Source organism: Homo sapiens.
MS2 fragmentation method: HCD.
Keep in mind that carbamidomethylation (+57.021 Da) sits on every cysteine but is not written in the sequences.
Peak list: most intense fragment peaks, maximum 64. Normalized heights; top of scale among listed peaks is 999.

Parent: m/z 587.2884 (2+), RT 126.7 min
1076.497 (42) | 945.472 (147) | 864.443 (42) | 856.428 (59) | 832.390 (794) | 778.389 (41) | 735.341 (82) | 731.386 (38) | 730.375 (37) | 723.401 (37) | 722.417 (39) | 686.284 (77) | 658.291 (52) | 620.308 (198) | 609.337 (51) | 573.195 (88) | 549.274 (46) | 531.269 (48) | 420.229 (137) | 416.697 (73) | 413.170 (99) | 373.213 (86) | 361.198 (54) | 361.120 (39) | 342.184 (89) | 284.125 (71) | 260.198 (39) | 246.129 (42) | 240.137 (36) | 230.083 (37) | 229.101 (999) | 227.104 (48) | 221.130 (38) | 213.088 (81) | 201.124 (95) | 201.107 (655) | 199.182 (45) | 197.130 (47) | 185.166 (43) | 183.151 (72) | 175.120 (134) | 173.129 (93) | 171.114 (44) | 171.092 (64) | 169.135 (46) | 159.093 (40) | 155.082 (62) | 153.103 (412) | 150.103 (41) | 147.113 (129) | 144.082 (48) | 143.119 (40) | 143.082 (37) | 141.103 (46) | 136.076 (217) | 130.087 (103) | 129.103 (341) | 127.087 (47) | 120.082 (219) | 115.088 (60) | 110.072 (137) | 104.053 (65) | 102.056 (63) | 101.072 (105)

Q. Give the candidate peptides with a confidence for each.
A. PMIPDAECLK
Est. probability: 0.99
Runners-up: none

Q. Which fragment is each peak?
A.
| m/z | ion |
|---|---|
| 147.113 | y1 |
| 260.198 | y2 |
| 420.229 | y3 |
| 549.274 | y4 |
| 620.308 | y5 |
| 735.341 | y6 |
| 832.390 | y7 |
| 416.697 | y7++ |
| 945.472 | y8 |
| 229.101 | b2 |
| 342.184 | b3 |
| 129.103 | y1-H2O |
| 130.087 | y1-NH3 |
| 201.107 | a2 |
| 213.088 | internal PD |
| 284.125 | internal PDA |
| 361.120 | internal AEC |
| 413.170 | internal PDAE |
| 573.195 | internal PDAEC |
| 686.284 | internal PDAECL |
| 102.056 | imm. E |
| 104.053 | imm. M |

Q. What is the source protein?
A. Histidine--tRNA ligase, cytoplasmic (HARS1, P12081), residues 184 to 193; it is shared, with other genes numbering 1.

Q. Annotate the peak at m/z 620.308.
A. At m/z 620.308: y5, corresponding to the last 5 residues (AECLK), charge 1+.

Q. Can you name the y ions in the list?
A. y1, y2, y3, y4, y5, y6, y7 and y8.